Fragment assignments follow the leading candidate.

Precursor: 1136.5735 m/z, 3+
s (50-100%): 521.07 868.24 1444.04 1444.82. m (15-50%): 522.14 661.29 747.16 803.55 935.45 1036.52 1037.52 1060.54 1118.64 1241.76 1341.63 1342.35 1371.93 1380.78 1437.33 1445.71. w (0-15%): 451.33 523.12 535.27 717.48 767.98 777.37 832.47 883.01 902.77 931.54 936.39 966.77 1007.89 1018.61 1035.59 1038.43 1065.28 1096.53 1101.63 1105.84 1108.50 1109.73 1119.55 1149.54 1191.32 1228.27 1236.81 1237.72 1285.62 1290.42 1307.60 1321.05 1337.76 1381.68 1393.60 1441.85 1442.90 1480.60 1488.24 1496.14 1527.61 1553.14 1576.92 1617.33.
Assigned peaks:
mz,ion
535.27,y4
777.37,y6 +EI
935.45,y8 +GT
1036.52,y9 +T
1149.54,y10 +L
1393.60,y12 +DE
717.48,b4
832.47,b5 +D
931.54,b6 +V
1060.54,b7 +E
747.16,b8^2 +K(tmtpro)
803.55,b9^2 +L
868.24,b10^2 +E
1007.89,b12^2 +C(triox)E
1380.78,b19^2
1437.33,b20^2 +I
1480.60,b21^2 +S
1617.33,b23^2 +C(cam)L
1228.27,b16-18^2
936.39,y8 iso1
1037.52,y9 iso1
Candidate sequences: {"(tmtpro)-EGLLDVEK(tmtpro)LEC(triox)EDELTGTEISC(cam)LR": "fairly high"}
Modified residues: a TMTpro tag on the N-terminus, a TMTpro tag on K8, trioxidation on C11 and carbamidomethylation on C22; Elemental formula: C130[13C]14H241N31[15N]4O54S2; Calculated mass: 3406.6981 Da; Precursor error: +0.2 ppm; Cleavages seen: 16 of 23; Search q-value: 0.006; Protein: Guanylate cyclase soluble subunit beta-1 (GUCY1B1, Q02153); Precursor neutral mass: 3406.699 Da

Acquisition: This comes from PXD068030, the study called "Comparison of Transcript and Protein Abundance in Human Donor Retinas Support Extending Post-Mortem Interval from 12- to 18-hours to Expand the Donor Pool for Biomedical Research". Organism(s): Homo sapiens. The sample: material: retina (macular punch inferior to fovea); mixed in multiplex: post-mortem interval 12 h and 18 h, 7 donors; fraction: high pH fraction 21% acetonitrile. Enzyme used for proteolysis: trypsin. Tandem mass spectra were obtained on Orbitrap Eclipse by means of CID fragmentation. Expect fragment mass errors of up to 0.5 m/z.